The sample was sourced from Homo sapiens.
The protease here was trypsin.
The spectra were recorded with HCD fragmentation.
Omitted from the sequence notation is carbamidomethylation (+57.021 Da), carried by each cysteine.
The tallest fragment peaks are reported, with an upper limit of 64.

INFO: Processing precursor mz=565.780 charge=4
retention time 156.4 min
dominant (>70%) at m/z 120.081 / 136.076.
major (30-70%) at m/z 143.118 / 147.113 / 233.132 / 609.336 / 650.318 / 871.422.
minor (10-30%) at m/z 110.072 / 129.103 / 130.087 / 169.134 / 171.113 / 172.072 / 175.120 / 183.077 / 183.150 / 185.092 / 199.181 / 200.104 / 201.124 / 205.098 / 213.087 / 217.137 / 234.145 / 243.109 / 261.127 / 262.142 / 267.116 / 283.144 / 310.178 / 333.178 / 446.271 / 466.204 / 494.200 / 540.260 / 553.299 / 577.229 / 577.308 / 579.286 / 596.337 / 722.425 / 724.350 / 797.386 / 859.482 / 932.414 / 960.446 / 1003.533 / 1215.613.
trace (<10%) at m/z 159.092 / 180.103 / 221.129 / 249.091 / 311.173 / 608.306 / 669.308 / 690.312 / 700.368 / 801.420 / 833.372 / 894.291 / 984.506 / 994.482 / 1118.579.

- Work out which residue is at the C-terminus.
  Arginine (R)

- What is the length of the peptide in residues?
  Residues: 21.

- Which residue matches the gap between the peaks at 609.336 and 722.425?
  The match is leucine or isoleucine (L/I): gap 113.089, residue mass 113.084.

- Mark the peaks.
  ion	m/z
y1	175.12
y4	446.27
y5	609.34
y6	722.43
y7	859.48
y9	1003.53
y11	1215.61
y11^2	608.31
b2	249.09
b5	577.23
b6	690.31
b9	932.41
b2-CH4SO	185.09
int ANG	243.11
int PDSGH	494.20
imm. H	110.07
imm. Y	136.08

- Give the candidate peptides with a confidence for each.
  M[Oxidation]TAQELANGIPDSGHLYASIR 99%

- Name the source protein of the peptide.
  Presequence protease, mitochondrial (PITRM1, Q5JRX3), residues 705 to 725.

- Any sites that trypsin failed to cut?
  Missed cleavages: none.